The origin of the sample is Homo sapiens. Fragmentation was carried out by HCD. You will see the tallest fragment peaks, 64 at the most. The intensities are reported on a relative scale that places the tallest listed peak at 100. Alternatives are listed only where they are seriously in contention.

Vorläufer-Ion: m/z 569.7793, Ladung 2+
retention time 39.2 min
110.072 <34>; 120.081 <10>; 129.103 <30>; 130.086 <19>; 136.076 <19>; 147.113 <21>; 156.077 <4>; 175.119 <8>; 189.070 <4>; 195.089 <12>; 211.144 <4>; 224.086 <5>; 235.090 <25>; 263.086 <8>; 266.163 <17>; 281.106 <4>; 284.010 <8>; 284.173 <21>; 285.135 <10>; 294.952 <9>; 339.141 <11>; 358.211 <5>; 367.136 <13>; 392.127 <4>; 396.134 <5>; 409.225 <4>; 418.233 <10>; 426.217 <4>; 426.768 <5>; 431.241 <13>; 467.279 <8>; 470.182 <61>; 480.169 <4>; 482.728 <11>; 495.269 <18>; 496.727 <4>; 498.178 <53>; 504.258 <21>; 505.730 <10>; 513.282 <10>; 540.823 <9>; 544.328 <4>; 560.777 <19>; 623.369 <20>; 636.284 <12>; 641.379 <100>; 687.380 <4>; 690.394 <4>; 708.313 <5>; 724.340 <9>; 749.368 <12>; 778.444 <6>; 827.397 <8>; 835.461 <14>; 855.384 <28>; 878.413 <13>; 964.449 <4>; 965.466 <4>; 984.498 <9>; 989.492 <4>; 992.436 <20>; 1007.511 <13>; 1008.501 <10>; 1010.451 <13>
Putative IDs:
- MGDGHPLFHK, probability 0.99
Modified residues: none
Calculated mass: 1137.5389 Da
Precursor error: +4.5 ppm
Matched intensity: 66%
Bond coverage: 9 of 9
Protein match: Chromodomain-helicase-DNA-binding protein 8 (CHD8, Q9HCK8)
Location: 2276-2285
Taxon: Homo sapiens
Fragment ions: 147.11 (y1); 284.17 (y2); 431.24 (y3); 544.33 (y4); 641.38 (y5); 778.44 (y6); 835.46 (y7); 418.23 (y7(2+)); 1007.51 (y9); 504.26 (y9(2+)); 189.07 (b2); 498.18 (b5); 708.31 (b7); 855.38 (b8); 992.44 (b9); 496.73 (b9(2+)); 129.10 (y1-H2O); 130.09 (y1-NH3); 266.16 (y2-H2O); 989.49 (y9-H2O); 480.17 (b5-H2O); 470.18 (a5); 964.45 (a9); 560.78 (p-H2O(2+)); 195.09 (internal GH); 211.14 (internal PL); 285.14 (internal FH); 358.21 (internal PLF); 367.14 (internal GDGH); 110.07 (imm(H)); 120.08 (imm(F))